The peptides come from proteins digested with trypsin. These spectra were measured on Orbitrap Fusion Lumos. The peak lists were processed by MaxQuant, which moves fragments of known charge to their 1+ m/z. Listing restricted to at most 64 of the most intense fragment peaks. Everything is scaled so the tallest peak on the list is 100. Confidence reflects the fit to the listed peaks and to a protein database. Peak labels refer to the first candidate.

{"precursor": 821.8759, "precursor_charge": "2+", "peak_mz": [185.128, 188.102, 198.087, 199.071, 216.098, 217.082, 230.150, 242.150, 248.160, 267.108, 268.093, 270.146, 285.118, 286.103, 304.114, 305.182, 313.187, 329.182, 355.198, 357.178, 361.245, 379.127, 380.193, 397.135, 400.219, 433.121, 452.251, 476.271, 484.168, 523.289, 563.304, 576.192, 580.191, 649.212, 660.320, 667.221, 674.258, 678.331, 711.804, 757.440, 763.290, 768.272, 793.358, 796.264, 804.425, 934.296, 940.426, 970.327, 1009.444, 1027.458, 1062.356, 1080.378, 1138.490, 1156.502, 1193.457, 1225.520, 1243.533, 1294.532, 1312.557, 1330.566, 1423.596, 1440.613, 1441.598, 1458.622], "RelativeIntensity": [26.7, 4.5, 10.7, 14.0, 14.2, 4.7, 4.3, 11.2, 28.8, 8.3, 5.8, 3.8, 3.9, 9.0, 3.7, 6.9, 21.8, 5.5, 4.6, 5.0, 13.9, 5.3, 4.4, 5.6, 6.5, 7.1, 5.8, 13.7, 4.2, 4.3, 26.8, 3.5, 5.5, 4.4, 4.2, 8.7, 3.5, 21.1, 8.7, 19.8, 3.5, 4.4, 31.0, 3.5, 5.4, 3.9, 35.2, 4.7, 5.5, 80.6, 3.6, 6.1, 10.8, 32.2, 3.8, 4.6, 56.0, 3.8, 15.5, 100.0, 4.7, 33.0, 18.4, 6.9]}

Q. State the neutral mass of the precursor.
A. With 1.00728 as the proton mass, (m/z − 1.00728) × 2 = 1641.737 Da.

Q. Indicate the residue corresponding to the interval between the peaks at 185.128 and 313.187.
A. The gap is 128.059, which matches glutamine (Q), residue mass 128.059.

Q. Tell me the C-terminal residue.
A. K, that is, lysine.

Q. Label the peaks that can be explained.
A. b2 at 185.128; int. QS-CO at 188.102; int. QS-H2O at 198.087; int. SE-H2O at 199.071; int. QS at 216.098; int. SE at 217.082; y2-H2O at 230.150; int. LQ at 242.150; y2 at 248.160; int. SSE-H2O at 286.103; int. SSE at 304.114; b3 at 313.187; int. LQS at 329.182; y3 at 361.245; b4 at 400.219; int. DDSD at 433.121; y4 at 476.271; y5 at 563.304; y6-H2O at 660.320; y6 at 678.331; y7 at 793.358; y8 at 940.426; y9-H2O at 1009.444; y9 at 1027.458; y10-H2O at 1138.490; y10 at 1156.502; y11-H2O at 1225.520; y11 at 1243.533; y12-H2O at 1312.557; y12 at 1330.566; y13-H2O at 1440.613; y13-NH3 at 1441.598; y13 at 1458.622

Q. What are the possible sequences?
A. ALQSSESFDDSDITK, confident, 99%

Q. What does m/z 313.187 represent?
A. The ion at m/z 313.187 is b3, corresponding to the first 3 residues (ALQ), charge 1+.

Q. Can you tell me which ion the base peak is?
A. It is y12 at m/z 1330.566: the last 12 residues (SSESFDDSDITK), charge 1+.